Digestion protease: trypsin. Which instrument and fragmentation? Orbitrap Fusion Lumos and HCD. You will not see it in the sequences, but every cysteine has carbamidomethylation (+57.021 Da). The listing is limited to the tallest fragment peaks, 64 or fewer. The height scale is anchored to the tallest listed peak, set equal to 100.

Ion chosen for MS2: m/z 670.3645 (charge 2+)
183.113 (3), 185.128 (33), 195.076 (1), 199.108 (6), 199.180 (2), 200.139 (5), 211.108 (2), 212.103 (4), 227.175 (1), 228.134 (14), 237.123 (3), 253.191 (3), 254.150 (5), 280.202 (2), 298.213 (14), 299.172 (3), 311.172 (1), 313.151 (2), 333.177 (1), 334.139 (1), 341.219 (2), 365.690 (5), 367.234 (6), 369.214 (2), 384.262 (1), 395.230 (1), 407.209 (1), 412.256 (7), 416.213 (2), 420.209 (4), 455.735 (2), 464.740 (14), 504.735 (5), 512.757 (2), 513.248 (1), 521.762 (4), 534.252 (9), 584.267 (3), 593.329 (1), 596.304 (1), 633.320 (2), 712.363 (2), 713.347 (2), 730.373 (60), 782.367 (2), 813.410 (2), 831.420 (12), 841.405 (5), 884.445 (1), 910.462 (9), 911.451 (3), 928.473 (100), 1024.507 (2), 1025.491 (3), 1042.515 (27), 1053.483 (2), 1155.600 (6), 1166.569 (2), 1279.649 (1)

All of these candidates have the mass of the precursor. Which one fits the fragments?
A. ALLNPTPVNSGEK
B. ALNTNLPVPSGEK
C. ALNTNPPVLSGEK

A, which is ALLNPTPVNSGEK. In terms of matched b and y ions, the counts are 16 for A, 5 for B and 5 for C.

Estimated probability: 0.99
Interpreted peaks:
185.128  b2
199.108  PT internal
199.180  LL-CO internal
200.139  LN-CO internal
212.103  NP internal
227.175  LL internal
228.134  LN internal
280.202  b3-H2O
298.213  b3
311.172  PVN internal
313.151  NPT internal
333.177  y3
341.219  LLN internal
365.690  y7^2
384.262  a4
395.230  b4-NH3
407.209  y8-H2O^2
412.256  b4
416.213  y8^2
420.209  y4
455.735  y9-H2O^2
464.740  y9^2
512.757  y10-H2O^2
513.248  y10-NH3^2
521.762  y10^2
534.252  y5
584.267  PVNSGE internal
593.329  b6-NH3
596.304  PTPVNS internal
633.320  y6
712.363  y7-H2O
713.347  y7-NH3
730.373  y7
813.410  y8-H2O
831.420  y8
910.462  y9-H2O
911.451  y9-NH3
928.473  y9
1024.507  y10-H2O
1025.491  y10-NH3
1042.515  y10
1155.600  y11